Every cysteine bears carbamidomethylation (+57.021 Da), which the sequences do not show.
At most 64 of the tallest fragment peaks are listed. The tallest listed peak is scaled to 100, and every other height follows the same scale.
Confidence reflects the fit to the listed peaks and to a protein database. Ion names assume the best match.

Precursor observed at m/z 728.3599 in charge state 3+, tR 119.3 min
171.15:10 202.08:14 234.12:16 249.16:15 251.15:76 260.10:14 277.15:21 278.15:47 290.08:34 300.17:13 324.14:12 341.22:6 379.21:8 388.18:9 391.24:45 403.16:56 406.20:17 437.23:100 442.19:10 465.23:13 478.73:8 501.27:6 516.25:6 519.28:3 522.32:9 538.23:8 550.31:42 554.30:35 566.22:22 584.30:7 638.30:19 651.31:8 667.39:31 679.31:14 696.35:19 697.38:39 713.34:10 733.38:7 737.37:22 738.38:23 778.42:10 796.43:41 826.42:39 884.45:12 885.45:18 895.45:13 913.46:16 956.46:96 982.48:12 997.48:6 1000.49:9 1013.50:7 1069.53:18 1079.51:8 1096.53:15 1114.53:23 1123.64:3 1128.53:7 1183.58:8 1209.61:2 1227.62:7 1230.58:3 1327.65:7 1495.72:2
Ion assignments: 278.15: y2 | 391.24: y3 | 554.30: y4 | 667.39: y5 | 796.43: y6 | 956.46: y7 | 478.73: y7++ | 1069.53: y8 | 1183.58: y9 | 251.15: b2 | 437.23: b3 | 550.31: b4 | 697.38: b5 | 826.42: b6 | 913.46: b7 | 1000.49: b8 | 1114.53: b9 | 1227.62: b10 | 778.42: y6-H2O | 895.45: b7-H2O | 982.48: b8-H2O | 1096.53: b9-H2O | 1209.61: b10-H2O | 522.32: a4 | 202.08: internal SN | 249.16: internal LY-CO | 277.15: internal LY | 290.08: internal CE | 300.17: internal WL | 324.14: internal HW | 388.18: internal ELY-H2O | 403.16: internal ICE | 406.20: internal ELY | 516.25: internal ICEL | 519.28: internal ELYL | 566.22: internal CELY | 584.30: internal HWLF
Top hit: LHWLFESSNICELYLMK
Conf.: 99%
Not ruled out: none in contention
Precursor error: -0.6 ppm
Explained intensity: 77%
Protein: Alpha-2-macroglobulin (LOC106580937, A0ABM3DLD8)
Location: 274-290
Neutral mass: 2182.058 Da

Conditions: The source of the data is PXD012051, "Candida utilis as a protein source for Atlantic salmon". Sample: Salmo salar. Peptides were generated by digestion with trypsin. The measurements were made on Q Exactive.